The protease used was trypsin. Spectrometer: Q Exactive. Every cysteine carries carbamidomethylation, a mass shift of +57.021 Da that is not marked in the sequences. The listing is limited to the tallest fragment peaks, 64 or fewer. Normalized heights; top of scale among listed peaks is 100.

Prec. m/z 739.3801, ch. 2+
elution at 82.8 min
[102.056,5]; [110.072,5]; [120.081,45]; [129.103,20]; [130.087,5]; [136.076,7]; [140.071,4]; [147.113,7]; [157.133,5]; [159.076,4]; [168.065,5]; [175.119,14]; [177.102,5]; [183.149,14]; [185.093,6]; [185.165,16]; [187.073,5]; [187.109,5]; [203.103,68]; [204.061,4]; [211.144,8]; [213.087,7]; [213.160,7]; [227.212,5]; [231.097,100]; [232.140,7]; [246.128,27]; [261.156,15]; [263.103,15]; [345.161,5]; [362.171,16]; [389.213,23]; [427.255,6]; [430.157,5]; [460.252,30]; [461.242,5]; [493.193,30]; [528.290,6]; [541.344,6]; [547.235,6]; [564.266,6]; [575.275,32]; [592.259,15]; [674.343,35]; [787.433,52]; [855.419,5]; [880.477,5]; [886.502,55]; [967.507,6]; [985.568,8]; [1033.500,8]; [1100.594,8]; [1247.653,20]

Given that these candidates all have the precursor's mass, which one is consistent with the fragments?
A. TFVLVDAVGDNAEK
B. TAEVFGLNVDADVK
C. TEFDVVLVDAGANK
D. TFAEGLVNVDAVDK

Choice C (TEFDVVLVDAGANK).

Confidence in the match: 99%
Labelled peaks:
mz,ion
147.113,y1
261.156,y2
389.213,y4
460.252,y5
575.275,y6
674.343,y7
787.433,y8
886.502,y9
985.568,y10
1100.594,y11
1247.653,y12
231.097,b2
493.193,b4
592.259,b5
129.103,y1-H2O
130.087,y1-NH3
213.087,b2-H2O
203.103,a2
564.266,a5
159.076,internal DA-CO
185.165,internal VL-CO
187.073,internal DA
213.160,internal VL
263.103,internal FD
362.171,internal FDV
427.255,internal DVVL
461.242,internal FDVV
102.056,imm. E
120.081,imm. F